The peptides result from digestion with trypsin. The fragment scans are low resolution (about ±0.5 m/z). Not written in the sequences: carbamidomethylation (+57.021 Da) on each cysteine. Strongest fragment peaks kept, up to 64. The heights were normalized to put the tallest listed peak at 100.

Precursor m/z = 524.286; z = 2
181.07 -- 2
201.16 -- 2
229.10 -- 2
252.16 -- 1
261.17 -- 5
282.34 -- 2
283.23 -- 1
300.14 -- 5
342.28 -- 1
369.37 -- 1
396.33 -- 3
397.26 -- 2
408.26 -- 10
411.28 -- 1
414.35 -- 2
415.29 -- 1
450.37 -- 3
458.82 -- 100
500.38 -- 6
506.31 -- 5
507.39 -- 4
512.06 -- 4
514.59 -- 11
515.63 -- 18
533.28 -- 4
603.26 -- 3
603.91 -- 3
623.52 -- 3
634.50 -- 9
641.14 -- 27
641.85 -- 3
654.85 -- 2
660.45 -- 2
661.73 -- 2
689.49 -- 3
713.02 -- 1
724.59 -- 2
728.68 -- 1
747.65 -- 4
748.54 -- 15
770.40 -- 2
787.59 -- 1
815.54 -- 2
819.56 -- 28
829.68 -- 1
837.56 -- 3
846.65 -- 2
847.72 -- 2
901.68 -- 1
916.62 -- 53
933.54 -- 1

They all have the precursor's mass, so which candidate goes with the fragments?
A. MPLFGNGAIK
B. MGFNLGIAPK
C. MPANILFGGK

Answer: C (MPANILFGGK). Matched fragment ions of the b and y series: 7 for A, 5 for B and 12 for C.

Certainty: near certain
Fragment ions:
- 229.10: b2+
- 261.17: y3+
- 300.14: b3+
- 396.33: b4-H2O+
- 408.26: y4+
- 414.35: b4+
- 458.82: y9++
- 515.63: precursor-H2O++
- 623.52: b6-NH3+
- 634.50: y6+
- 748.54: y7+
- 770.40: b7-NH3+
- 819.56: y8+
- 916.62: y9+